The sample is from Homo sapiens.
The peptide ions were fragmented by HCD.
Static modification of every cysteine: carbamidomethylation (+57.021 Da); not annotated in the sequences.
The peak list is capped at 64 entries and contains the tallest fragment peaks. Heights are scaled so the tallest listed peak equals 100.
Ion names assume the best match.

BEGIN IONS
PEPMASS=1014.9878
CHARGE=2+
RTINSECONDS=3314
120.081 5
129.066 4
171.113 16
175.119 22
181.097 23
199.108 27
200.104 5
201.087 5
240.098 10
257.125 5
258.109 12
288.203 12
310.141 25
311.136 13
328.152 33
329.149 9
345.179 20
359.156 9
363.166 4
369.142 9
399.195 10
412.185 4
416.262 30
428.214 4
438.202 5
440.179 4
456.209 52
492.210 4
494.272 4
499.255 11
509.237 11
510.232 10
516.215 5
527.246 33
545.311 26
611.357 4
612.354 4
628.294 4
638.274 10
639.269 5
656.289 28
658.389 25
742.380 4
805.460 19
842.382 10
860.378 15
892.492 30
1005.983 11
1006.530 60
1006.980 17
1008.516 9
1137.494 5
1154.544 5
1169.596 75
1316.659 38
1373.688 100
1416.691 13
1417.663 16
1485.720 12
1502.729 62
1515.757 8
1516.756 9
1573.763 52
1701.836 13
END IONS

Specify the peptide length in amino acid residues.
Peptide length = 17 residues.

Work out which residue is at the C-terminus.
Arginine (R).

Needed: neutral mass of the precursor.
Multiplying (m/z − 1.00728) by 2 gives a neutral mass of 2027.961 Da.

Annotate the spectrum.
175.119 = y1; 288.203 = y2; 416.262 = y3; 545.311 = y4; 658.389 = y5; 805.460 = y6; 892.492 = y7; 1006.530 = y8; 1169.596 = y9; 1316.659 = y10; 1373.688 = y11; 1502.729 = y12; 1573.763 = y13; 1701.836 = y14; 199.108 = b2; 328.152 = b3; 456.209 = b4; 527.246 = b5; 656.289 = b6; 860.378 = b8; 1137.494 = b10; 1485.720 = y12-NH3; 181.097 = b2-H2O; 310.141 = b3-H2O; 438.202 = b4-H2O; 509.237 = b5-H2O; 638.274 = b6-H2O; 639.269 = b6-NH3; 171.113 = a2; 428.214 = a4; 499.255 = a5; 628.294 = a6; 1005.983 = precursor-H2O++; 200.104 = internal QA; 201.087 = internal AE; 240.098 = internal EQ-H2O; 258.109 = internal EQ; 311.136 = internal EQA-H2O; 329.149 = internal EQA; 359.156 = internal TEQ; 120.081 = imm(F)

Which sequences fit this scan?
PTEQAEGFYNSFLEQLR, very strong, 99%

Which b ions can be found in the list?
b2, b3, b4, b5, b6, b8 and b10.

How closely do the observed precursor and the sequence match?
We calculate m/z 1014.9867, so the error is +1.1 ppm.

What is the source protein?
D-aminoacyl-tRNA deacylase 1 (DTD1, Q8TEA8), residues 98 to 114.

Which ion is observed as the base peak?
m/z 1373.688 is y11: the last 11 residues (GFYNSFLEQLR), charge 1+.